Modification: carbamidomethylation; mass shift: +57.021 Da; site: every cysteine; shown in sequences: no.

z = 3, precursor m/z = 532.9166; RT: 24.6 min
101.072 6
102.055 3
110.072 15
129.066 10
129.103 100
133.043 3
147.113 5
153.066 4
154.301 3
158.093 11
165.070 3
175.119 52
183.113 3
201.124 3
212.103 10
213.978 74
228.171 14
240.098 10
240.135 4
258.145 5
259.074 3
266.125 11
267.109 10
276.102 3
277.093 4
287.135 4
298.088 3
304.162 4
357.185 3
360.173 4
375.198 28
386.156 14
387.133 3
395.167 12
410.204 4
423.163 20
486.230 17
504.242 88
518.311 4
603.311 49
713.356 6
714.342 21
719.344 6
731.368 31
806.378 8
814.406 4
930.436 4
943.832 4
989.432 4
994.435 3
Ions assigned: y1 +R (175.12), y2 +E (304.16), y3 +A (375.20), y4 +E (504.24), y5 +V (603.31), y6 +Q (731.37), b2 +VK (228.17), b6 (719.34), b6^2+ (360.17), b8 +M[Oxidation]Q (994.44), y1-17 (158.09), y2-17 (287.14), y3-18 (357.19), y4-18 (486.23), y6-18 (713.36), y6-17 (714.34), y7-64 (814.41), y8-17 (989.43), b8-64 (930.44), int. KE-18 (240.14), int. KE (258.15), int. M[Oxidation]Q (276.10), Q immonium (101.07), E immonium (102.06)
Plausible peptides:
1) VKESM[Oxidation]QM[Oxidation]QVEAER (prob. 98%)
Modifications: oxidation on M5 and oxidation on M7
Molecular formula: C63H109N19O25S2
Calculated monoisotopic mass: 1595.7283 Da
Explained intensity: 52%
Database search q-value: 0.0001
Residues whose order the peaks leave open: V1-K2, E3-Q6

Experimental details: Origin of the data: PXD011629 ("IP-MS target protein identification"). Sample details: material: SDS-PAGE gel band of immunoprecipitate; treatment: immunoprecipitation with monoclonal antibody; extract: antibody pull-down, in-gel digest. Digest: trypsin. Note that fragmentation was by HCD.